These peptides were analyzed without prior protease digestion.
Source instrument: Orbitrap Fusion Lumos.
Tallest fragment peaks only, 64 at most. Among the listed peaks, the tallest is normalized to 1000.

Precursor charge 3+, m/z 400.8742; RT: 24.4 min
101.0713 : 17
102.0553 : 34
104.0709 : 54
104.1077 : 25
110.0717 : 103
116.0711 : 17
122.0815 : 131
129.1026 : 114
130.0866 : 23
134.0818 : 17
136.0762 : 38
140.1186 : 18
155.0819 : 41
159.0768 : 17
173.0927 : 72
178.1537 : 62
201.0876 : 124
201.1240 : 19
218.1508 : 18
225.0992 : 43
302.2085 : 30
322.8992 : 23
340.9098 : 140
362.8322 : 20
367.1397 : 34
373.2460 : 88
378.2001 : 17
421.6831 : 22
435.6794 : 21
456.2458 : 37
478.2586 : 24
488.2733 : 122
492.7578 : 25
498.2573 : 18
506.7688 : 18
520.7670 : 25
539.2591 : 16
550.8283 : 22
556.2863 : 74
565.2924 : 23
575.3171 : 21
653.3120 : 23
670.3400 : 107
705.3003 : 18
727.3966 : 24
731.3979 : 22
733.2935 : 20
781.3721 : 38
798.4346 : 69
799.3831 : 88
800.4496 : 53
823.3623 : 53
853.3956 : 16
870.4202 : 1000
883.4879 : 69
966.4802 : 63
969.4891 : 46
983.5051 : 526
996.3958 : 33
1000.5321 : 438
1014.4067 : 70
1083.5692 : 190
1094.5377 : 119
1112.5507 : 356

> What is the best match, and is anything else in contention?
{"AEQRNRDLQA": "99%"}

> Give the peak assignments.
{"immonium Q": 101.0713, "immonium E": 102.0553, "a2": 173.0927, "b2": 201.0876, "b6 2+": 378.2001, "b9 2+": 556.2863, "y9 2+": 565.2924, "b7-NH3": 853.3956, "b7": 870.4202, "b8-NH3": 966.4802, "b8": 983.5051, "y8": 1000.5321, "b9-NH3": 1094.5377, "y9-NH3": 1112.5507}

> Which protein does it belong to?
Nuclear distribution protein nudE-like 1 (NDEL1, Q9GZM8), residues 58 to 67.

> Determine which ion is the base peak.
The peak at m/z 870.4202 is the ion b7, which here means the first 7 residues (AEQRNRD), charge 1+.

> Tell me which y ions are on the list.
y8 and y9.